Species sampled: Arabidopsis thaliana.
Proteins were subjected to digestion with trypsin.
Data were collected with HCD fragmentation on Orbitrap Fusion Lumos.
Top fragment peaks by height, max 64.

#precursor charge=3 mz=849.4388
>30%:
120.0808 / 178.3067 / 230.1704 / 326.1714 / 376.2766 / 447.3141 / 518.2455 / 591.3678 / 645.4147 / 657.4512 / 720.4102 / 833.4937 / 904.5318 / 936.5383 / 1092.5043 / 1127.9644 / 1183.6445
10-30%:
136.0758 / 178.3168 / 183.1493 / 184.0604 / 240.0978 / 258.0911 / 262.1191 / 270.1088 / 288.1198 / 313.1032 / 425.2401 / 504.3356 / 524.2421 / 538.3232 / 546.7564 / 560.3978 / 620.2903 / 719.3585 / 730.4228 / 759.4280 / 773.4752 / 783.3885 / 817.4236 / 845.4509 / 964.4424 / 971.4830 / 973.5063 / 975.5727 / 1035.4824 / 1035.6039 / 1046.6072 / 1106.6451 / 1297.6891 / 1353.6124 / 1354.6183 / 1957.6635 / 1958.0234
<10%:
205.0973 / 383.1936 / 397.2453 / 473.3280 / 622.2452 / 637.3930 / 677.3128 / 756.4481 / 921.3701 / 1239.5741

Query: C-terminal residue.
Lysine (K)

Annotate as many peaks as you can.
y1 +K[TMT6plex] (376.28), y2 +Q (504.34), y3 +S (591.37), y4 +E (720.41), y5 +L (833.49), y6 +A (904.53), y7 +A (975.57), y8 +A (1046.61), b4 (719.36), b6 +MN (964.44), b7 +A (1035.48), b8 +G (1092.50), b9 +F (1239.57), b11 +GG (1353.61), b7-CH4SO (971.48), internal-GFG (262.12), imm F (120.08), intact tag (230.17), b11 13C (1354.62)

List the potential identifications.
[TMT6plex]-NIM[Oxidation]DMNAGFGGFAAALESQK[TMT6plex] (strong)

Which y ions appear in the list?
y1, y2, y3, y4, y5, y6, y7 and y8.

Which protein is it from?
Probable methyltransferase PMT2 (At1g26850, B9DFI7), residues 466 to 485.

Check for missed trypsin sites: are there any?
It has none.